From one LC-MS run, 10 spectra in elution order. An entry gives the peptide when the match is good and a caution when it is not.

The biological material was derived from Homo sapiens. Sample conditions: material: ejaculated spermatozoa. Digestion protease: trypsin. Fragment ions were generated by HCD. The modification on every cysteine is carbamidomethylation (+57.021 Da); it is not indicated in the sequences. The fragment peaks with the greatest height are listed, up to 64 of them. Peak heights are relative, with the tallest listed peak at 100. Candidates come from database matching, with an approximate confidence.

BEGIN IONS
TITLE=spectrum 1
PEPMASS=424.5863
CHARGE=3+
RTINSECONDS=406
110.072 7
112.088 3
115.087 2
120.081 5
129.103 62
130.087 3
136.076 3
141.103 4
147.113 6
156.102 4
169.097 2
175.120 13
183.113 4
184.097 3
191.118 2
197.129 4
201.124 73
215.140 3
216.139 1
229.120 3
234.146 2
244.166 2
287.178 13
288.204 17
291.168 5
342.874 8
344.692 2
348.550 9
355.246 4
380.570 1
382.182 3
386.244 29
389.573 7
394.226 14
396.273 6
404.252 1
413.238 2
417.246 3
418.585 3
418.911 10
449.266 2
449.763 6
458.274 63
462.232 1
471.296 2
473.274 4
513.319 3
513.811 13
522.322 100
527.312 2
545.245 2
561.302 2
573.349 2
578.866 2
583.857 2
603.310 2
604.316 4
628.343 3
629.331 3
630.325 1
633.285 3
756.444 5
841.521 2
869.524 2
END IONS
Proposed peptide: DIKKVDRELR
Probability correct: 99%
Ions assigned:
| m/z | ion |
|---|---|
| 175.12 | y1 |
| 288.20 | y2 |
| 417.25 | y3 |
| 573.35 | y4 |
| 287.18 | y4++ |
| 344.69 | y5++ |
| 394.23 | y6++ |
| 458.27 | y7++ |
| 522.32 | y8++ |
| 348.55 | y8+++ |
| 578.87 | y9++ |
| 386.24 | y9+++ |
| 229.12 | b2 |
| 449.27 | y7-H2O++ |
| 449.76 | y7-NH3++ |
| 513.32 | y8-H2O++ |
| 513.81 | y8-NH3++ |
| 201.12 | a2 |
| 418.59 | p-H2O+++ |
| 418.91 | p-NH3+++ |
| 471.30 | internal KKVD |
| 112.09 | immonium R-NH3 |

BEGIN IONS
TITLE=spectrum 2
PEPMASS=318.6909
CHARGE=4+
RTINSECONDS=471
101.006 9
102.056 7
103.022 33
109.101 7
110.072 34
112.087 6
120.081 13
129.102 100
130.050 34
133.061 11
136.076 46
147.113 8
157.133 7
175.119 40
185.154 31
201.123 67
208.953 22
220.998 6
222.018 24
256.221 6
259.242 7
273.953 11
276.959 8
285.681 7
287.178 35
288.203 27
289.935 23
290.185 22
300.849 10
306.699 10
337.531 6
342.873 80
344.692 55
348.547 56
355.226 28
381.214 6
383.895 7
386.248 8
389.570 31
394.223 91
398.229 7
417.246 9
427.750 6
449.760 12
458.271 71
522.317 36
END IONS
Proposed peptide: DIKKVDRELR
Probability correct: 99%
Ions assigned:
| m/z | ion |
|---|---|
| 175.12 | y1 |
| 288.20 | y2 |
| 417.25 | y3 |
| 287.18 | y4++ |
| 344.69 | y5++ |
| 394.22 | y6++ |
| 458.27 | y7++ |
| 522.32 | y8++ |
| 348.55 | y8+++ |
| 386.25 | y9+++ |
| 289.94 | y9++++ |
| 449.76 | y7-NH3++ |
| 201.12 | a2 |
| 102.06 | immonium E |
| 112.09 | immonium R-NH3 |
| 290.19 | y9++++ isotope |

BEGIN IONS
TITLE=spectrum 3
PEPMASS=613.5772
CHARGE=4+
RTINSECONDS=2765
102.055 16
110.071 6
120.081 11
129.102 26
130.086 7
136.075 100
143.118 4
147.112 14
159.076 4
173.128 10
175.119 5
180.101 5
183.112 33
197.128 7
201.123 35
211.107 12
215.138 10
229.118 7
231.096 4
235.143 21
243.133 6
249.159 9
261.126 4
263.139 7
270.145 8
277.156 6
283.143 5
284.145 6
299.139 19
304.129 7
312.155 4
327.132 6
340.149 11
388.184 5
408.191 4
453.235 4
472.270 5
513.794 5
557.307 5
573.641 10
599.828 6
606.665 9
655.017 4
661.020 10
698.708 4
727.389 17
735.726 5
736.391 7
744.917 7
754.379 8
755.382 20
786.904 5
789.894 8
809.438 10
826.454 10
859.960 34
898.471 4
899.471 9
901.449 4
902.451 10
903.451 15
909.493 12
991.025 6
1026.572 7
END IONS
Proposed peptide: EVELYVTEIEKEKEEAEKKK
Probability correct: 90%
Ions assigned:
| m/z | ion |
|---|---|
| 147.11 | y1 |
| 744.92 | y12++ |
| 809.44 | y13++ |
| 859.96 | y14++ |
| 573.64 | y14+++ |
| 909.49 | y15++ |
| 606.67 | y15+++ |
| 991.03 | y16++ |
| 661.02 | y16+++ |
| 698.71 | y17+++ |
| 229.12 | b2 |
| 129.10 | y1-H2O |
| 130.09 | y1-NH3 |
| 211.11 | b2-H2O |
| 340.15 | b3-H2O |
| 453.24 | b4-H2O |
| 786.90 | b13-H2O++ |
| 102.06 | a1 |
| 201.12 | a2 |
| 215.14 | internal EL-CO |
| 231.10 | internal TE |
| 235.14 | internal YV-CO |
| 243.13 | internal EL |
| 249.16 | internal LY-CO |
| 263.14 | internal YV |
| 277.16 | internal LY |
| 136.08 | immonium Y |

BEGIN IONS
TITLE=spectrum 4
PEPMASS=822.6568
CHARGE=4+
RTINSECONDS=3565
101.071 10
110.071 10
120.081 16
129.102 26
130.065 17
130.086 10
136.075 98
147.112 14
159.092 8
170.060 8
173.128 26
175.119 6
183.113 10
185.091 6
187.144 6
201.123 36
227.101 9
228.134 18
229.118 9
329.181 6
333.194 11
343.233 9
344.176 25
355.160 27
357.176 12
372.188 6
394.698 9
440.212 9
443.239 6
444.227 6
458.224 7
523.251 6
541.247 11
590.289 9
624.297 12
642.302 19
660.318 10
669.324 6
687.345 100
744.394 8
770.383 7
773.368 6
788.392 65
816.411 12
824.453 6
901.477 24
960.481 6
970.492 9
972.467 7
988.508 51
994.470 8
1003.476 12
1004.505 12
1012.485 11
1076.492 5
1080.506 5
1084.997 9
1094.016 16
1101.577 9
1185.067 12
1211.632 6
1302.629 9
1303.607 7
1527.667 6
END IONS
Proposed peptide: AGVETTTPSKQSN[Deamidated]NKYAASSYLSLTPEQWK
Probability correct: 40%
Runners-up: AGVETTTPSKQ[Deamidated]SNNKYAASSYLSLTPEQWK (25%); AGVETTTPSKQSNN[Deamidated]KYAASSYLSLTPEQWK (25%)
The doubt is over which residue is modified.
Ions assigned (first sequence):
| m/z | ion |
|---|---|
| 147.11 | y1 |
| 333.19 | y2 |
| 590.29 | y4 |
| 687.35 | y5 |
| 344.18 | y5++ |
| 788.39 | y6 |
| 394.70 | y6++ |
| 901.48 | y7 |
| 988.51 | y8 |
| 228.13 | b3 |
| 357.18 | b4 |
| 458.22 | b5 |
| 660.32 | b7 |
| 1012.49 | b20++ |
| 1094.02 | b21++ |
| 129.10 | y1-H2O |
| 130.09 | y1-NH3 |
| 443.24 | y3-H2O |
| 444.23 | y3-NH3 |
| 770.38 | y6-H2O |
| 970.49 | y8-H2O |
| 440.21 | b5-H2O |
| 642.30 | b7-H2O |
| 1003.48 | b20-H2O++ |
| 1085.00 | b21-H2O++ |
| 1185.07 | b23-H2O++ |
| 101.07 | a2 |
| 329.18 | a4 |
| 173.13 | internal LS-CO |
| 183.11 | internal LS-H2O |
| 185.09 | internal PS |
| 201.12 | internal LS |
| 227.10 | internal PE |
| 229.12 | internal VE |
| 355.16 | internal PEQ |
| 136.08 | immonium Y |
| 159.09 | immonium W |

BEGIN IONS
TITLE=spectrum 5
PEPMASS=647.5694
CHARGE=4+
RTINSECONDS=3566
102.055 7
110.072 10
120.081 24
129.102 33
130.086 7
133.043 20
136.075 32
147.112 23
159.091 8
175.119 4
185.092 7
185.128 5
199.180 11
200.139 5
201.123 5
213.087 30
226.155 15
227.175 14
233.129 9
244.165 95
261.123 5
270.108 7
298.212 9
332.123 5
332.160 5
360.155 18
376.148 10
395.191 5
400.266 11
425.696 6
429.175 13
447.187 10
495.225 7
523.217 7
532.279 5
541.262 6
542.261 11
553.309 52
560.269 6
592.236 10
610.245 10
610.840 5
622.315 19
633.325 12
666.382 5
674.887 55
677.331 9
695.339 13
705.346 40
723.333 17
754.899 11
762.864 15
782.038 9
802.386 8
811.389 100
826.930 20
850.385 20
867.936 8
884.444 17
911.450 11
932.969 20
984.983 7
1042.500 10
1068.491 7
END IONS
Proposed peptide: YPDFSIPDGSCPALGRPLREDPK
Probability correct: 99%
Ions assigned:
| m/z | ion |
|---|---|
| 147.11 | y1 |
| 244.17 | y2 |
| 674.89 | y12++ |
| 754.90 | y13++ |
| 826.93 | y15++ |
| 884.44 | y16++ |
| 932.97 | y17++ |
| 622.32 | y17+++ |
| 261.12 | b2 |
| 376.15 | b3 |
| 523.22 | b4 |
| 610.25 | b5 |
| 723.33 | b6 |
| 782.04 | b21+++ |
| 129.10 | y1-H2O |
| 130.09 | y1-NH3 |
| 226.16 | y2-H2O |
| 592.24 | b5-H2O |
| 233.13 | a2 |
| 495.23 | a4 |
| 695.34 | a6 |
| 185.09 | internal PD-CO |
| 185.13 | internal AL |
| 201.12 | internal SI |
| 213.09 | internal PD |
| 270.11 | internal PDG |
| 360.16 | internal PDF |
| 447.19 | internal PDFS |
| 560.27 | internal PDFSI |
| 102.06 | immonium E |
| 120.08 | immonium F |
| 133.04 | immonium C(cam) |
| 136.08 | immonium Y |

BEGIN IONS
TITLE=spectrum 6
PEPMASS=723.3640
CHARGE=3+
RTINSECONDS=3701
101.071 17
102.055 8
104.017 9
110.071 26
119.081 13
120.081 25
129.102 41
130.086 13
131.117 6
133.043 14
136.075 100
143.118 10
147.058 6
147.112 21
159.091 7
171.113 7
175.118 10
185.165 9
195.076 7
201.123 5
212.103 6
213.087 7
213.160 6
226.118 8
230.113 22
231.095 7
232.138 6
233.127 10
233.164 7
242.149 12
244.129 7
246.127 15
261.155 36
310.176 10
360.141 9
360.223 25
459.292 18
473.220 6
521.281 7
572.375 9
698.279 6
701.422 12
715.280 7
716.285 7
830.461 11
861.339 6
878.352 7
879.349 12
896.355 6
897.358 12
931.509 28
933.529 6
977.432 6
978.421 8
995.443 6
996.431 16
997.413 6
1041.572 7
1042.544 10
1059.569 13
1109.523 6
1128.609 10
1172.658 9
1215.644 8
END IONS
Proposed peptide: TQGGSQ[Deamidated]SSYVLQTEELVVNK
Probability correct: 95%
Ions assigned:
| m/z | ion |
|---|---|
| 147.11 | y1 |
| 261.16 | y2 |
| 360.22 | y3 |
| 459.29 | y4 |
| 572.38 | y5 |
| 701.42 | y6 |
| 830.46 | y7 |
| 931.51 | y8 |
| 1059.57 | y9 |
| 1172.66 | y10 |
| 230.11 | b2 |
| 897.36 | b9 |
| 996.43 | b10 |
| 1109.52 | b11 |
| 129.10 | y1-H2O |
| 130.09 | y1-NH3 |
| 244.13 | y2-NH3 |
| 1042.54 | y9-NH3 |
| 521.28 | y9-H2O++ |
| 212.10 | b2-H2O |
| 213.09 | b2-NH3 |
| 716.29 | b8-H2O |
| 879.35 | b9-H2O |
| 978.42 | b10-H2O |
| 185.17 | internal VL-CO |
| 213.16 | internal VL |
| 231.10 | internal TE |
| 242.15 | internal LQ |
| 360.14 | internal TEE |
| 473.22 | internal TEEL |
| 101.07 | immonium Q |
| 102.06 | immonium E |
| 136.08 | immonium Y |

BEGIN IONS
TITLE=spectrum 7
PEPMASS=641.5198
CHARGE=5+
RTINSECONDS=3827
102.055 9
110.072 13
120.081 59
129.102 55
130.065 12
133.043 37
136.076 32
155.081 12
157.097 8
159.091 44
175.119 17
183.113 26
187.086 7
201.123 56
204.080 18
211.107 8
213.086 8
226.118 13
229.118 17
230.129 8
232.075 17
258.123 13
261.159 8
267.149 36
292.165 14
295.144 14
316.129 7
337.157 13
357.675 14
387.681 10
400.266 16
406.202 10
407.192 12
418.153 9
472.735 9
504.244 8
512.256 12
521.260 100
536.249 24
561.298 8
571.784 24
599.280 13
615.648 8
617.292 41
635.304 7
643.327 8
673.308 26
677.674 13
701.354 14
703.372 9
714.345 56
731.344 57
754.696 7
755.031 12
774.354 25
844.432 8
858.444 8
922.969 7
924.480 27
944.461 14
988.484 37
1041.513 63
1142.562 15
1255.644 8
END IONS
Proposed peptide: EVYKDPPLCAWEANKFLTPGLTHTMER
Probability correct: 99%
Ions assigned:
| m/z | ion |
|---|---|
| 175.12 | y1 |
| 536.25 | y4 |
| 673.31 | y5 |
| 337.16 | y5++ |
| 774.35 | y6 |
| 387.68 | y6++ |
| 944.46 | y8 |
| 472.74 | y8++ |
| 1041.51 | y9 |
| 521.26 | y9++ |
| 1142.56 | y10 |
| 571.78 | y10++ |
| 1255.64 | y11 |
| 858.44 | y15++ |
| 922.97 | y16++ |
| 615.65 | y16+++ |
| 677.67 | y17+++ |
| 701.35 | y18+++ |
| 754.70 | y19+++ |
| 229.12 | b2 |
| 635.30 | b5 |
| 844.43 | b22+++ |
| 512.26 | y9-H2O++ |
| 211.11 | b2-H2O |
| 617.29 | b5-H2O |
| 714.35 | b6-H2O |
| 357.68 | b6-H2O++ |
| 406.20 | b7-H2O++ |
| 924.48 | b8-H2O |
| 102.06 | a1 |
| 201.12 | a2 |
| 155.08 | internal PG |
| 204.08 | internal CA-CO |
| 213.09 | internal DP |
| 230.13 | internal AW-CO |
| 232.08 | internal CA |
| 258.12 | internal AW |
| 261.16 | internal FL |
| 292.17 | internal YK |
| 316.13 | internal WE |
| 407.19 | internal YKD |
| 418.15 | internal CAW |
| 504.24 | internal YKDP |
| 110.07 | immonium H |
| 120.08 | immonium F |
| 133.04 | immonium C(cam) |
| 136.08 | immonium Y |
| 159.09 | immonium W |
| 755.03 | y19+++ isotope |

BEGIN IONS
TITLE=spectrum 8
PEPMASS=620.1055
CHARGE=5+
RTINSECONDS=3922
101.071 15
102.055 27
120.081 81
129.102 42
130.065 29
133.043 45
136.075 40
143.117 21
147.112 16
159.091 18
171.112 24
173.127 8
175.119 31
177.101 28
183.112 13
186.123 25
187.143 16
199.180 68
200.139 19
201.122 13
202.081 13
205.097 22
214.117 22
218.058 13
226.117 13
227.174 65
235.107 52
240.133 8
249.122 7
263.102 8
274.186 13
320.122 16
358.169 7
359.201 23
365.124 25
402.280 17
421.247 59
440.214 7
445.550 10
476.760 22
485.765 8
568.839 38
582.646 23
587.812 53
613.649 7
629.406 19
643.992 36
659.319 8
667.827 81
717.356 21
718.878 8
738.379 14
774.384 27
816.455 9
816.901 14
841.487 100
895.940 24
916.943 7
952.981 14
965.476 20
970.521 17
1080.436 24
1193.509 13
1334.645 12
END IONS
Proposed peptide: ILASSCCSSNILGSVNVCGFEPDQVKVR
Probability correct: 99%
Ions assigned:
| m/z | ion |
|---|---|
| 175.12 | y1 |
| 274.19 | y2 |
| 402.28 | y3 |
| 629.41 | y5 |
| 841.49 | y7 |
| 421.25 | y7++ |
| 970.52 | y8 |
| 485.77 | y8++ |
| 587.81 | y10++ |
| 1334.65 | y11 |
| 667.83 | y11++ |
| 445.55 | y11+++ |
| 717.36 | y12++ |
| 774.38 | y13++ |
| 895.94 | y16++ |
| 227.17 | b2 |
| 1080.44 | b10 |
| 1193.51 | b11 |
| 476.76 | y8-H2O++ |
| 659.32 | y11-NH3++ |
| 199.18 | a2 |
| 143.12 | internal LG-CO |
| 171.11 | internal LG |
| 177.10 | internal GF-CO |
| 186.12 | internal VN-CO |
| 202.08 | internal SN |
| 205.10 | internal GF |
| 214.12 | internal VN |
| 218.06 | internal CG |
| 358.17 | internal GSVN |
| 365.12 | internal CGF |
| 440.21 | internal PDQV |
| 101.07 | immonium Q |
| 102.06 | immonium E |
| 120.08 | immonium F |
| 133.04 | immonium C(cam) |

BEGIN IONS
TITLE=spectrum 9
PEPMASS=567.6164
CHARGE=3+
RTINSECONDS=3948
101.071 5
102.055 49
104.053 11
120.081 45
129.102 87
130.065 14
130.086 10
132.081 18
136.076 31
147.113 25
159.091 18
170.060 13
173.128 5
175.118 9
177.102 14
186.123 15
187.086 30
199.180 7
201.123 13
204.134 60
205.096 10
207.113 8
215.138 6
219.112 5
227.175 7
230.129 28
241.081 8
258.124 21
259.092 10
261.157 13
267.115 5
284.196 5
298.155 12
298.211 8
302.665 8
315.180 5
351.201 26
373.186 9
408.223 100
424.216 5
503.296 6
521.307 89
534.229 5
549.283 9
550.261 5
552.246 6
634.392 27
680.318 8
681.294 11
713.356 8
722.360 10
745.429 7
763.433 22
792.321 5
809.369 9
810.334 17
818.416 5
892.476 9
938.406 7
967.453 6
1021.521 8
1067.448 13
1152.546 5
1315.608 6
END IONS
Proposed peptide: AWKYMEEEILGFGK
Probability correct: 99%
Ions assigned:
| m/z | ion |
|---|---|
| 147.11 | y1 |
| 204.13 | y2 |
| 351.20 | y3 |
| 408.22 | y4 |
| 521.31 | y5 |
| 261.16 | y5++ |
| 634.39 | y6 |
| 763.43 | y7 |
| 892.48 | y8 |
| 1021.52 | y9 |
| 722.36 | y12++ |
| 258.12 | b2 |
| 549.28 | b4 |
| 680.32 | b5 |
| 809.37 | b6 |
| 938.41 | b7 |
| 1067.45 | b8 |
| 534.23 | b8++ |
| 129.10 | y1-H2O |
| 130.09 | y1-NH3 |
| 186.12 | y2-H2O |
| 745.43 | y7-H2O |
| 713.36 | y12-H2O++ |
| 230.13 | a2 |
| 177.10 | internal GF-CO |
| 199.18 | internal IL-CO |
| 205.10 | internal GF |
| 227.18 | internal IL |
| 241.08 | internal EE-H2O |
| 259.09 | internal EE |
| 284.20 | internal ILG |
| 315.18 | internal WK |
| 552.25 | internal KYME |
| 102.06 | immonium E |
| 104.05 | immonium M |
| 120.08 | immonium F |
| 136.08 | immonium Y |
| 159.09 | immonium W |

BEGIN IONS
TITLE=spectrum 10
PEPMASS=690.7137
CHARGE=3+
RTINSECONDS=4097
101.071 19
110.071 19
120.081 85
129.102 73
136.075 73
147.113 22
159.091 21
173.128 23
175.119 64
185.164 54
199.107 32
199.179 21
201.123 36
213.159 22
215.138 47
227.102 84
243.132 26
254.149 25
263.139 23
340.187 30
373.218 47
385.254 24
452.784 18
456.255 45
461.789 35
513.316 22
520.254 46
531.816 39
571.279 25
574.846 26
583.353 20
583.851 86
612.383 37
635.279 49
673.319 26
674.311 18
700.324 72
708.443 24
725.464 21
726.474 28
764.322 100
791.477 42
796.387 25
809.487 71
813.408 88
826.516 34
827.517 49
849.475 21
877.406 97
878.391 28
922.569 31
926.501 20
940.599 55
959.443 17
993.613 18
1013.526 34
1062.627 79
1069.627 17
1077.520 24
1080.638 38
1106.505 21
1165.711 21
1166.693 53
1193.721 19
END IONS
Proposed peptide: VIREPLTLASLLEDM[Oxidation]PTR
Probability correct: 99%
Ions assigned:
| m/z | ion |
|---|---|
| 175.12 | y1 |
| 373.22 | y3 |
| 520.25 | y4 |
| 635.28 | y5 |
| 764.32 | y6 |
| 877.41 | y7 |
| 1077.52 | y9 |
| 213.16 | b2 |
| 708.44 | b6 |
| 809.49 | b7 |
| 922.57 | b8 |
| 461.79 | b8++ |
| 993.61 | b9 |
| 1080.64 | b10 |
| 1193.72 | b11 |
| 456.26 | y4-CH4SO |
| 571.28 | y5-CH4SO |
| 700.32 | y6-CH4SO |
| 813.41 | y7-CH4SO |
| 1013.53 | y9-CH4SO |
| 791.48 | b7-H2O |
| 452.78 | b8-H2O++ |
| 1062.63 | b10-H2O |
| 531.82 | b10-H2O++ |
| 185.16 | a2 |
| 340.19 | internal EPL |